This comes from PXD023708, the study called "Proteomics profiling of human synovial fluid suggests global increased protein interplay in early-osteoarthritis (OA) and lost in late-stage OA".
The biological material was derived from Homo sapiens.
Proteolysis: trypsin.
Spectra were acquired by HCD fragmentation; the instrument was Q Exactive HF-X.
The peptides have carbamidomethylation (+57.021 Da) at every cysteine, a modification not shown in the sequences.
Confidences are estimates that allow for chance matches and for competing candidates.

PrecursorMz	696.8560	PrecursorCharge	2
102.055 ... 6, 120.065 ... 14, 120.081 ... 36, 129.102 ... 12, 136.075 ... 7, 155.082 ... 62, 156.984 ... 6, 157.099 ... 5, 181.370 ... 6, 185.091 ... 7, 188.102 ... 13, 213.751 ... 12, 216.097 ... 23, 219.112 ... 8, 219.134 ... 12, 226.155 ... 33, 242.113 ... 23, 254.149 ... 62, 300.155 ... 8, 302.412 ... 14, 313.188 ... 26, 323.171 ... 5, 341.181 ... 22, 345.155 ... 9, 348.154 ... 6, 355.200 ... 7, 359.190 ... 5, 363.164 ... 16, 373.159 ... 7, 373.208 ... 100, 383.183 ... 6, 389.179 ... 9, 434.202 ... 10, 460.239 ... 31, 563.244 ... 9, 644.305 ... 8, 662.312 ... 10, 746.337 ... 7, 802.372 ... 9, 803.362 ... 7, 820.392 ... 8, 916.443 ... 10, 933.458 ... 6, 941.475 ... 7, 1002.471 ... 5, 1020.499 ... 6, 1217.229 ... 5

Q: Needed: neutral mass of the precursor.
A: The value is 1391.697 Da, the product of (m/z − 1.00728) and 2.

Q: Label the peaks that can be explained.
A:
y1+ +T: 120.065
y2+ +V: 219.134
y4+ +PG: 373.208
y5+ +S: 460.239
b2+ +NT: 216.097
b3+ +F: 363.164
b4+ +A: 434.202
b5+ +E: 563.244
b6+ +V: 662.312
b9+ +TGL: 933.458
b10+ +S: 1020.499
y1-H2O+: 102.055
y4-H2O+: 355.200
b3-H2O+: 345.155
b6-H2O+: 644.305
b7-NH3+: 746.337
b8-H2O+: 802.372
b8-NH3+: 803.362
b9-NH3+: 916.443
a2+: 188.102
int(PG): 155.082
int(SP): 185.091
int(FA): 219.112
int(SPG): 242.113
int(PGV): 254.149
int(AEV): 300.155
int(SPGV): 341.181
int(FAE): 348.154
int(TGLS): 359.190
immonium F: 120.081

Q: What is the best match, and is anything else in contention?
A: {"NTFAEVTGLSPGVT": "99%"}

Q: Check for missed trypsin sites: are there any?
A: Zero missed sites.

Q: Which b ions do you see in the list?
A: b2, b3, b4, b5, b6, b9 and b10.